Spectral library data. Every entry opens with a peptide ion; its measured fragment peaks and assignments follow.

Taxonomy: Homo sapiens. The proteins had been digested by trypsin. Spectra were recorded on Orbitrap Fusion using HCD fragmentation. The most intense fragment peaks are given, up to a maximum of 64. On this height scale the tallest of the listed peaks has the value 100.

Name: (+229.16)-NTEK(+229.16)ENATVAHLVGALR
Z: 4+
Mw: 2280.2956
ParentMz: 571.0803
ions:
  158.091: 9  # y1-NH3
  175.118: 38  # y1
  181.108: 10  # internal AH-CO
  185.164: 6
  192.076: 5
  209.104: 11  # internal AH
  223.155: 14  # internal HL-CO
  226.265: 17
  226.294: 4
  228.134: 8  # internal VGA
  230.169: 26  # intact tag
  248.181: 6
  251.149: 13  # internal HL
  271.176: 10  # y2-NH3
  288.203: 4  # y2
  313.224: 8
  315.260: 5
  322.187: 5  # internal AHL
  341.217: 5  # internal LVGA
  342.215: 4  # y3-NH3
  343.254: 6
  344.213: 4  # b1
  376.275: 8
  383.239: 13  # y7 2+
  399.237: 8  # y4-NH3
  415.899: 14
  416.261: 41  # y4
  445.262: 6  # b2
  449.586: 4
  456.337: 5
  466.282: 20  # b4 2+
  498.302: 6  # y5-NH3
  515.328: 92  # y5
  530.804: 21  # b5 2+
  551.968: 4  # b11 3+
  552.306: 7  # b11 3+ M+1
  573.827: 7
  574.311: 7
  587.326: 5
  587.825: 36  # b6 2+
  609.346: 19
  622.840: 4
  623.343: 55  # b7 2+
  628.411: 78  # y6
  630.406: 6
  651.857: 24
  659.871: 25
  664.863: 45  # b8-H2O 2+
  673.371: 8
  673.867: 100  # b8 2+
  700.900: 6
  701.393: 7
  709.405: 20
  714.395: 15  # b9-H2O 2+
  722.907: 7
  723.401: 51  # b9 2+
  744.925: 6
  745.428: 6
  750.408: 5  # b10-NH3 2+
  758.424: 5
  758.921: 83  # b10 2+
  765.470: 25  # y7
  836.507: 19  # y8
  935.576: 9  # y9
Assignment confidence: very strong